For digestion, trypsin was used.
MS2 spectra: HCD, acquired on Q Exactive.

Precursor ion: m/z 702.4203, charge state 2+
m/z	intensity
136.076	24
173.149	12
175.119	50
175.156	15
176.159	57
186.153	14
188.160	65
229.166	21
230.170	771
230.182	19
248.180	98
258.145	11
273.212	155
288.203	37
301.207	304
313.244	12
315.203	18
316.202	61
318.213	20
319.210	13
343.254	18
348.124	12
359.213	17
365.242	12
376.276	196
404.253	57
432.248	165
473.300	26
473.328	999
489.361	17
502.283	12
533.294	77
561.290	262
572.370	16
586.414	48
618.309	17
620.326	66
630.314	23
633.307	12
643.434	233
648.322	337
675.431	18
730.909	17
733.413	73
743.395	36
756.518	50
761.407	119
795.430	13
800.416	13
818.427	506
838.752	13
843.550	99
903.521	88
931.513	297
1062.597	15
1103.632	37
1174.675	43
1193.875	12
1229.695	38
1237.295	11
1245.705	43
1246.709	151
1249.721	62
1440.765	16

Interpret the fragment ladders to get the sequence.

Taking the precursor at m/z 702.4203 with its charge of 2+, we get a neutral mass of 1402.826 Da.

y ladder as read from the C-terminus, with water plus a proton (19.018) as the base:
y1 376.276: +357.258 = K(+229.16)
y2 473.328: +97.052 = P
y3 586.414: +113.086 = L/I
y4 643.434: +57.020 = G
y5 756.518: +113.084 = L/I
y6 843.550: +87.032 = S
y8 1103.632: +260.082 = possibly E + M
From the final y ion to the full peptide (MH+): 300.20 = A with the terminal +229.16

Reading the b ions from the N-terminus, with a proton (1.007) as the start:
b1 301.207: +300.200 = A with the terminal +229.16
b2 432.248: +131.041 = M
b3 561.290: +129.042 = E
b4 648.322: +87.032 = S
b5 761.407: +113.085 = L/I
b6 818.427: +57.020 = G
b7 931.513: +113.086 = L/I
Beyond the last b ion, up to the whole peptide (MH+, less water): 454.31 = possibly K(+229.16) + P

Sequence matched: (tmt)-AMESIGLPK(tmt) (theoretical mass 1402.826 Da). Note that the steps do not separate L from I.

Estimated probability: 99%
Fragment matches: 230.170 whole tag, 258.145 int SIG, 273.212 a1, 301.207 b1, 348.124 int MES, 376.276 y1, 404.253 a2, 432.248 b2, 473.328 y2, 533.294 a3, 561.290 b3, 586.414 y3, 620.326 a4, 630.314 b4-H2O, 643.434 y4, 648.322 b4, 733.413 a5, 743.395 b5-H2O, 756.518 y5, 761.407 b5, 800.416 b6-H2O, 818.427 b6, 843.550 y6, 903.521 a7, 931.513 b7, 1103.632 y8